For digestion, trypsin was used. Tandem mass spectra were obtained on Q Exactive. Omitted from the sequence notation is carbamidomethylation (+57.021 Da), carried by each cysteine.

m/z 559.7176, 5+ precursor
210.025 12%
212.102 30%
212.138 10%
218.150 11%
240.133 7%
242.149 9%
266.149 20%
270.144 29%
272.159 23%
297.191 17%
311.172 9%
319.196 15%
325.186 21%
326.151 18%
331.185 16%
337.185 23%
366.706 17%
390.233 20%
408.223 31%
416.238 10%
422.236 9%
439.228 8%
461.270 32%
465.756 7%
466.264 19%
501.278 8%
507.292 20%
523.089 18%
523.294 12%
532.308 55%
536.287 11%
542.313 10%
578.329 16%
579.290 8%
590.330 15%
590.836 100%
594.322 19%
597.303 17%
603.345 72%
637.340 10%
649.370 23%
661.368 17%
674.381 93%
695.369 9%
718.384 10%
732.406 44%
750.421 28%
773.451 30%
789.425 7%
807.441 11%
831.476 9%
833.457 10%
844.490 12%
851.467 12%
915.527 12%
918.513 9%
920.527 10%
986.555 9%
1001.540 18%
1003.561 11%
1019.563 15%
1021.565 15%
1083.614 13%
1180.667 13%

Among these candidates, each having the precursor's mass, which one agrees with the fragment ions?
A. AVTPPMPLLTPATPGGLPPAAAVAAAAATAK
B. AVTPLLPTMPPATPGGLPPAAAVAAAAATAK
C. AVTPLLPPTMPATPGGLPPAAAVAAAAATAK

The answer is A, AVTPPMPLLTPATPGGLPPAAAVAAAAATAK. Matches among the b and y ions: 21 for A, 18 for B and 17 for C.

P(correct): 0.99
Marked peaks:
590.836	y14(2+)
674.381	y8
603.345	y7
532.308	y6
461.270	y5
408.223	internal PPAAA
212.102	internal PGG
773.451	y9
270.144	internal TPA
272.159	b3
337.185	internal PPAA
649.370	internal PPMPLL
325.186	internal PGGL
507.292	internal PPAAAV
266.149	internal PPA
390.233	y4
466.264	b5
326.151	internal PPM
597.303	b6
319.196	y3
1021.565	b10
1083.614	y13
1180.667	y14
915.527	y11
844.490	y10
218.150	y2
1003.561	b10-H2O
536.287	internal PPMPL
807.441	b8
542.313	y13(2+)
920.527	b9
986.555	y12
311.172	internal PAAA
422.236	internal PGGLP
242.149	internal AAV
579.290	b6-H2O
240.133	internal PAA
789.425	b8-H2O